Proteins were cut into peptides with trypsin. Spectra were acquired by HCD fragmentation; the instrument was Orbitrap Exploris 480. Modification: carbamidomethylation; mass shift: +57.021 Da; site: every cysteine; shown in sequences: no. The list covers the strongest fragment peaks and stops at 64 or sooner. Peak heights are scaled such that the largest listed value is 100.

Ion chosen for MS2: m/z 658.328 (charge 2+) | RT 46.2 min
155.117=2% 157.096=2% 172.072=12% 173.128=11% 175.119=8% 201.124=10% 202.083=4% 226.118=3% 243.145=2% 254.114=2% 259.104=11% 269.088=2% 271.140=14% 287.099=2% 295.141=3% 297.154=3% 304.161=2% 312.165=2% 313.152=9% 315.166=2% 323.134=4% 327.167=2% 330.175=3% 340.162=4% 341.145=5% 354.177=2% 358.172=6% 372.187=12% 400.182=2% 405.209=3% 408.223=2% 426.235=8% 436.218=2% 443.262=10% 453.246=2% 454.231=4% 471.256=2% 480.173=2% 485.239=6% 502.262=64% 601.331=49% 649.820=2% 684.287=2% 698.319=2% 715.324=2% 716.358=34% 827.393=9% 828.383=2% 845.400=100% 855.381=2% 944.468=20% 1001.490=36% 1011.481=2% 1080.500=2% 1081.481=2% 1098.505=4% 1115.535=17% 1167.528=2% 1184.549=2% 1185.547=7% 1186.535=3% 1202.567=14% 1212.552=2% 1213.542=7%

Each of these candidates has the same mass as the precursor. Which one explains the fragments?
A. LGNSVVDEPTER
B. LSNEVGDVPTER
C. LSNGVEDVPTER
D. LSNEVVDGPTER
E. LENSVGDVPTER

LSNGVEDVPTER, choice C.

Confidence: almost certain, 99%
Peak identities:
| m/z | ion |
|---|---|
| 157.096 | int. GV |
| 172.072 | int. NG |
| 173.128 | a2 |
| 175.119 | y1 |
| 201.124 | b2 |
| 202.083 | int. SN |
| 259.104 | int. SNG |
| 271.140 | int. NGV |
| 297.154 | b3-18 |
| 304.161 | y2 |
| 315.166 | b3 |
| 354.177 | b4-18 |
| 358.172 | int. SNGV |
| 372.187 | b4 |
| 400.182 | int. NGVE |
| 405.209 | y3 |
| 443.262 | a5 |
| 453.246 | b5-18 |
| 454.231 | b5-17 |
| 471.256 | b5 |
| 485.239 | y4-17 |
| 502.262 | y4 |
| 601.331 | y5 |
| 649.820 | p-17^2 |
| 715.324 | b7 |
| 716.358 | y6 |
| 827.393 | y7-18 |
| 845.400 | y7 |
| 944.468 | y8 |
| 1001.490 | y9 |
| 1098.505 | y10-17 |
| 1115.535 | y10 |
| 1184.549 | y11-18 |
| 1185.547 | y11-17 |
| 1202.567 | y11 |